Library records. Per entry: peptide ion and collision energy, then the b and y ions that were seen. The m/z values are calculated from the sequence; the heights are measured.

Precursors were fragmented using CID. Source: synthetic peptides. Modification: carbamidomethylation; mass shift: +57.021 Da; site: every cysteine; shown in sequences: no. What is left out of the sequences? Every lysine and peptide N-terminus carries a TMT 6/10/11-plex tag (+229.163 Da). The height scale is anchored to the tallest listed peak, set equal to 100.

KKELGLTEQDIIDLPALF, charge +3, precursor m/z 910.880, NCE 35
1142.690 / 100 (b14²⁺)
1086.148 / 65 (b13²⁺)
1028.635 / 31 (b12²⁺)
1226.735 / 24 (b16²⁺)
447.260 / 14 (y4)
972.093 / 10 (b11²⁺)
915.551 / 5 (b10²⁺)
560.344 / 3 (y5)
1283.277 / 2 (b17²⁺)
279.170 / 1 (y2)
678.963 / 1 (b6²⁺)
729.487 / 1 (b7²⁺)
788.455 / 1 (y7)

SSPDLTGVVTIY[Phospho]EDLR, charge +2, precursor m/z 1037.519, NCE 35
616.314 / 100 (b4)
1458.724 / 72 (y12)
986.536 / 65 (b8)
1085.604 / 51 (b9)
1786.835 / 51 (b14)
989.434 / 48 (y7)
1088.502 / 43 (y8)
775.302 / 39 (y5)
1244.592 / 35 (y10)
1670.804 / 28 (y14)
1299.736 / 26 (b11)
830.446 / 24 (b6)
1345.640 / 24 (y11)
888.386 / 23 (y6)
1671.808 / 21 (b13)
404.234 / 20 (b2)
729.398 / 18 (b5)
1186.652 / 18 (b10)
887.467 / 17 (b7)
1187.571 / 14 (y9)
1573.751 / 10 (y13)
403.230 / 8 (y3)
1899.919 / 8 (b15)
1757.836 / 7 (y15)
317.202 / 6 (b1)
501.287 / 5 (b3)
787.379 / 5 (y13²⁺)
544.755 / 4 (y8²⁺)
1542.765 / 4 (b12)
288.203 / 3 (y2)
532.273 / 3 (y4)
879.422 / 3 (y15²⁺)

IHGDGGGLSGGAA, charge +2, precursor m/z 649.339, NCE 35
569.296 / 100 (b11²⁺)
604.815 / 99 (b12²⁺)
512.275 / 21 (b9²⁺)
532.273 / 19 (y7)
540.785 / 19 (b10²⁺)
468.759 / 16 (b8²⁺)
589.294 / 16 (y8)
936.510 / 15 (b8)
480.313 / 8 (b2)
412.217 / 7 (b7²⁺)
823.426 / 5 (b7)
537.335 / 4 (b3)
818.364 / 4 (y11)
343.254 / 3 (b1)
362.167 / 3 (y5)
475.251 / 3 (y6)
709.383 / 3 (b5)
766.405 / 3 (b6)
1023.542 / 3 (b9)
383.706 / 1 (b6²⁺)
652.362 / 1 (b4)
761.342 / 1 (y10)
955.423 / 1 (y12)
1080.564 / 1 (b10)

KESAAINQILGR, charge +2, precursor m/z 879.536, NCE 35
650.885 / 100 (b8²⁺)
1042.600 / 39 (y10)
1171.643 / 37 (y11)
587.428 / 36 (b1)
707.427 / 36 (b9²⁺)
716.471 / 30 (b2)
1172.704 / 28 (b7)
586.367 / 21 (y5)
763.969 / 21 (b10²⁺)
945.577 / 21 (b5)
1058.661 / 17 (b6)
1583.952 / 16 (b11)
792.480 / 14 (b11²⁺)
1300.763 / 13 (b8)
803.503 / 11 (b3)
700.410 / 10 (y6)
813.494 / 10 (y7)
955.568 / 10 (y9)
529.834 / 9 (b6²⁺)
1413.847 / 9 (b9)
345.224 / 5 (y3)
1526.931 / 5 (b10)
458.309 / 4 (y4)
884.531 / 3 (y8)

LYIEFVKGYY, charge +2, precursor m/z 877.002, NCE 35
786.466 / 100 (b9²⁺)
676.423 / 72 (b7²⁺)
704.934 / 39 (b8²⁺)
748.444 / 36 (b4)
506.318 / 34 (b2)
1134.603 / 34 (y7)
759.424 / 32 (y4)
1005.561 / 32 (y6)
1410.751 / 30 (y9)
619.402 / 24 (b3)
1247.687 / 24 (y8)
343.254 / 23 (b1)
994.581 / 20 (b6)
895.513 / 17 (b5)
858.492 / 16 (y5)
705.879 / 7 (y9²⁺)